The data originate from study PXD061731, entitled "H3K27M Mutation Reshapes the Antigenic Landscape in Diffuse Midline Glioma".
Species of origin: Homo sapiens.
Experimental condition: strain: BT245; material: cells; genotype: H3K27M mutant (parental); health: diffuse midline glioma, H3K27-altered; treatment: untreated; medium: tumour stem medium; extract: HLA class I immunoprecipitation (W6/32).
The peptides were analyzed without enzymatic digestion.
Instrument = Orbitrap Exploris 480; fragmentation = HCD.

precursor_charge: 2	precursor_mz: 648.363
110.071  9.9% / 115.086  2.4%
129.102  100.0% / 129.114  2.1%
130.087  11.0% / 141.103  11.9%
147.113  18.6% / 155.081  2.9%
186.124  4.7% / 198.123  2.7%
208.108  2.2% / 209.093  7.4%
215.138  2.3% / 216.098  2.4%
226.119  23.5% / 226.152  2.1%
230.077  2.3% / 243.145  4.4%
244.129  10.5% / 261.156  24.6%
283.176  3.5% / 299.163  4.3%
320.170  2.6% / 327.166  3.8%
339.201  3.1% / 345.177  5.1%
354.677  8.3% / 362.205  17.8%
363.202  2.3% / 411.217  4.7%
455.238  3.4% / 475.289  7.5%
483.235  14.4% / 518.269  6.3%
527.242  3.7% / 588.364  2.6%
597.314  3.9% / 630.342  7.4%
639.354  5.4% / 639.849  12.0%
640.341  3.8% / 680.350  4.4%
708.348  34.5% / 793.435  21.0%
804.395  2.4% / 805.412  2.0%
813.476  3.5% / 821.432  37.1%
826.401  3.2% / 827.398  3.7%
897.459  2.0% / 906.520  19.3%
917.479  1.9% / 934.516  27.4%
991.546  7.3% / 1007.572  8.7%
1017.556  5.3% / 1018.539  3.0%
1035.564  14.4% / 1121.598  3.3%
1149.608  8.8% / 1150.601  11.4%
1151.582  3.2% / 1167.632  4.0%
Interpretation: RYYPQILTNK
Match probability: 0.99
Modified residues: none | Formula: C60H94N16O16 | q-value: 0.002 | Precursor neutral mass: 1294.711 Da | Residues whose order the peaks leave open: R1-Y2, P4-Q5
Fragment annotation: 129.102 -> y1-H2O, 129.114 -> a1, 130.087 -> y1-NH3, 147.113 -> y1, 198.123 -> internal PQ-CO, 215.138 -> internal LT, 216.098 -> internal TN, 226.119 -> internal PQ, 243.145 -> y2-H2O, 244.129 -> y2-NH3, 261.156 -> y2, 320.170 -> b2, 339.201 -> internal PQI, 345.177 -> y3-NH3, 354.677 -> b5++, 362.205 -> y3, 411.217 -> b6++, 455.238 -> a3, 475.289 -> y4, 483.235 -> b3, 639.354 -> prec-H2O++, 639.849 -> prec-NH3++, 680.350 -> a5, 708.348 -> b5, 793.435 -> a6, 813.476 -> y7, 821.432 -> b6, 906.520 -> a7, 934.516 -> b7, 1007.572 -> a8, 1017.556 -> b8-H2O, 1018.539 -> b8-NH3, 1035.564 -> b8, 1121.598 -> y9-H2O, 1149.608 -> b9, 1150.601 -> b9 iso1